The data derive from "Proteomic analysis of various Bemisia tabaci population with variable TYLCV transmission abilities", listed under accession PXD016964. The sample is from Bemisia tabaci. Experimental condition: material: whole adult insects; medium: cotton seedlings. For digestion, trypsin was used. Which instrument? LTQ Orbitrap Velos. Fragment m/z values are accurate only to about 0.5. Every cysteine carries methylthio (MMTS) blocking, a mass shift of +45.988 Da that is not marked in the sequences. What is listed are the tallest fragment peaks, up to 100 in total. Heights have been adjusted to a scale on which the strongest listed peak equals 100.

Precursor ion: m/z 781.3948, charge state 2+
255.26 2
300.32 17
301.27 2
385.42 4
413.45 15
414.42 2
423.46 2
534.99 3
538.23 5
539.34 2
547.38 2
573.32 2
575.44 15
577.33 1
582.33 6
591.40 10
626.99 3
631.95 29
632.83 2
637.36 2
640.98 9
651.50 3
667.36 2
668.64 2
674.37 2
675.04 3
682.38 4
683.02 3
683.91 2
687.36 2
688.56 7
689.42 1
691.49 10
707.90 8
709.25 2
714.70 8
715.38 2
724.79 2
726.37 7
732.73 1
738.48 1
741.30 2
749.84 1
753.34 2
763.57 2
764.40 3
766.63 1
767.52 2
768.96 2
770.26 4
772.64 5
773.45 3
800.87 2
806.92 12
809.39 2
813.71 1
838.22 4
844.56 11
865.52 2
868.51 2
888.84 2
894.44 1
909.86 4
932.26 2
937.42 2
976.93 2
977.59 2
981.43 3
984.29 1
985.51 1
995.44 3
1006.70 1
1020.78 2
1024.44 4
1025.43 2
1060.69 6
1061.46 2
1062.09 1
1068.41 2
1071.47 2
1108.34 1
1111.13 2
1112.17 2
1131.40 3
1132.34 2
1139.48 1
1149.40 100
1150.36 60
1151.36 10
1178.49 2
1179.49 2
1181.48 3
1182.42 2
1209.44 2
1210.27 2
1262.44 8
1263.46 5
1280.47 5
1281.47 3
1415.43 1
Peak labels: {"538.23": "y4", "809.39": "y7", "1149.40": "y10", "575.44": "y10²⁺", "1262.44": "y11", "631.95": "y11²⁺", "300.32": "b3", "413.45": "b4", "753.34": "b7", "1024.44": "b10", "1131.40": "y10-H2O", "714.70": "y13-H2O²⁺", "414.42": "b4 13C", "539.34": "y4 13C", "1025.43": "b10 13C", "1132.34": "y10-H2O 13C", "1150.36": "y10 13C", "1263.46": "y11 13C"}
Proposed peptides:
1. DALLPDQTAVDFEK [99%]
Modifications: none; Molecular formula: C69H108N16O25; Monoisotopic mass: 1560.7672 Da; Precursor error: +5.1 ppm; Share of listed intensity explained: 53%; Neutral mass: 1560.775 Da; Stretches of unproven order: D1-L3, P5-Q7, T8-V10, D11-K14